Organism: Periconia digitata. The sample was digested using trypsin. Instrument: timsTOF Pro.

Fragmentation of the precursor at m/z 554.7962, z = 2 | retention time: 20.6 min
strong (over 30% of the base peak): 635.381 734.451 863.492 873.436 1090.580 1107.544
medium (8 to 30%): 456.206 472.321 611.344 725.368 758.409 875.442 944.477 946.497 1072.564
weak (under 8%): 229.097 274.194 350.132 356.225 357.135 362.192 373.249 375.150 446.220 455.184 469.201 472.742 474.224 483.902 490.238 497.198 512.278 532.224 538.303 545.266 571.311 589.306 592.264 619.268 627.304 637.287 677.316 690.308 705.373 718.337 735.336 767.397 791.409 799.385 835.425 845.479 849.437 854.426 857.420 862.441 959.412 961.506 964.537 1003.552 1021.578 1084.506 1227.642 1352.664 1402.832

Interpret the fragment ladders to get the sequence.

With a charge of 2+, the precursor at m/z 554.7962 amounts to 1107.578 Da as a neutral molecule.

y-ion series, C-terminus onward, starting at 19.018 (water plus a proton):
y? 373.249: +354.231 = an open gap
y? 472.321: +99.072 = V
y? 635.381: +163.060 = Y
y? 734.451: +99.070 = V
y? 863.492: +129.041 = E
y? 964.537: +101.045 = T
y? 1021.578: +57.041 = G
Remainder from the last y ion to MH+: 87.01 = S

b series, N-terminal residue first, counted from a proton (1.007):
b? 375.150: +374.143 = an open gap
b? 474.224: +99.074 = V
b? 637.287: +163.063 = Y
b? 835.425: +198.138 = possibly V + V
Beyond the last b ion, up to the whole peptide (MH+, less water): 255.15 = perhaps R + V (order unknown)

Between the cleavages of b 835.425 and y 373.249, by the precursor mass: 99.08 = V

Combined: SGTEVYVV[gap 255.15]. These steps give only the mass of each gap.

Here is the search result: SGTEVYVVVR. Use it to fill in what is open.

VR weighs 255.170, for the gap of 255.15.
The peptide's calculated mass is 1107.592 Da.

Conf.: 0.99
Peak labels: 373.249 y(3) | 472.321 y(4) | 635.381 y(5) | 734.451 y(6) | 863.492 y(7) | 964.537 y(8) | 1021.578 y(9) | 375.150 b(4) | 474.224 b(5) | 637.287 b(6) | 835.425 b(8) | 356.225 y(3)-NH3 | 845.479 y(7)-H2O | 1003.552 y(9)-H2O | 357.135 b(4)-H2O | 456.206 b(5)-H2O | 619.268 b(6)-H2O | 718.337 b(7)-H2O | 446.220 a(5)